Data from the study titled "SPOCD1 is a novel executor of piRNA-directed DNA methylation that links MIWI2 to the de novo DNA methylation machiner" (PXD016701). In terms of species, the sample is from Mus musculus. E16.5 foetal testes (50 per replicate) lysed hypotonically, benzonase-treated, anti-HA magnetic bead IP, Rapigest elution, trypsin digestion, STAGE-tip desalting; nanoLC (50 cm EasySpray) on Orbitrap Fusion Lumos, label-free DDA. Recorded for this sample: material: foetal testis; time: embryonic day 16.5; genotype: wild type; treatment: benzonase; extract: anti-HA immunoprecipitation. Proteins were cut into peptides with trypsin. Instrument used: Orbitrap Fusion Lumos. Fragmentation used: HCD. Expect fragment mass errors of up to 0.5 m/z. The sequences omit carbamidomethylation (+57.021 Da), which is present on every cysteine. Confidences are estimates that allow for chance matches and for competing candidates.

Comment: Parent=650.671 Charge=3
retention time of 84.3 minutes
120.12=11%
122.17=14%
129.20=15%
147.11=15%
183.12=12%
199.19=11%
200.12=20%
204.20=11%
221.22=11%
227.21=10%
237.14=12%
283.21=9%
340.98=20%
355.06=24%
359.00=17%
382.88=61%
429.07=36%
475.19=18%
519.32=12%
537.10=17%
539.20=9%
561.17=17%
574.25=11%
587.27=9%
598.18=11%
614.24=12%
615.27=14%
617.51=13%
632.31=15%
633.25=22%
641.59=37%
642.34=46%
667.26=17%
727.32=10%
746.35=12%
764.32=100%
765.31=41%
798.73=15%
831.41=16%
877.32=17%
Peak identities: 764.32 y7, 382.88 y7(2+), 642.34 b11(2+), 765.31 y7 13C, 200.12 b2, 877.32 y8, 667.26 y6, 831.41 b7, 147.11 y1, 746.35 y7-H2O or y13(2+), 204.20 y2, 120.12 immonium F
Possible peptides:
* AQFLKNELEIPGQYDGK | 99%
Chemical formula: C88H136N22O28
Share of listed intensity explained: 46%
Backbone bonds with an ion: 7 of 16
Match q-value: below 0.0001
Protein match: DNA-dependent protein kinase catalytic subunit (Prkdc, P97313)
Position in protein: 3692-3708
Species: Mus musculus
Precursor neutral mass: 1948.991 Da